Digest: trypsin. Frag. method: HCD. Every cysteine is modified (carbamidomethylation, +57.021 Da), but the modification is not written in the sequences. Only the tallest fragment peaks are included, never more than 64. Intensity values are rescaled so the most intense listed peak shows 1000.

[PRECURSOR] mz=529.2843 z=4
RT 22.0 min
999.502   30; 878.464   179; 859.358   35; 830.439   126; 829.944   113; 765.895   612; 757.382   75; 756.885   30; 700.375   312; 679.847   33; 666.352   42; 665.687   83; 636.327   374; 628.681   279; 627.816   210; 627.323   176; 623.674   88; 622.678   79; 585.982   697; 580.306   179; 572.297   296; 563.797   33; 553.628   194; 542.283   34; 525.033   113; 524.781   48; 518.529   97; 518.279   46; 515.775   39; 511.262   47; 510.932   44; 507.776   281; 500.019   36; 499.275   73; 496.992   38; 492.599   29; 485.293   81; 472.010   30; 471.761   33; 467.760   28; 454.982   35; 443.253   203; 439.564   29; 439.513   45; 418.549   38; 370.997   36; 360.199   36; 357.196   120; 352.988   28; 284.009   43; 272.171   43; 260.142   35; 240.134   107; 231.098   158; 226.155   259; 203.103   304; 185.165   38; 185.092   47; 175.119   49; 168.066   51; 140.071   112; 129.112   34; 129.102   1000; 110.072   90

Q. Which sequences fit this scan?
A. TEKPKMKQEEQLQRQGR
ID confidence: 0.99

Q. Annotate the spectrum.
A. 129.11 is imm. R, 175.12 is y1, 203.10 is a2, 226.16 is int KP, 231.10 is b2, 260.14 is int KM, 357.20 is int PKM, 360.20 is y3, 443.25 is y7²⁺, 471.76 is y15⁴⁺, 472.01 is y15⁴⁺ iso1, 485.29 is int KPKM, 499.28 is y4-NH3, 507.78 is y8²⁺, 510.93 is y12³⁺, 511.26 is y12³⁺ iso1, 524.78 is p-H2O⁴⁺, 525.03 is p-NH3⁴⁺, 542.28 is b9-NH3²⁺, 553.63 is y13³⁺, 572.30 is y9²⁺, 585.98 is y14³⁺, 627.82 is y10-NH3²⁺, 628.68 is y15³⁺, 636.33 is y10²⁺, 700.38 is y11²⁺, 756.89 is y12-H2O²⁺, 757.38 is y12-NH3²⁺, 765.90 is y12²⁺, 829.94 is y13²⁺, 830.44 is y13²⁺ iso1, 878.46 is y14²⁺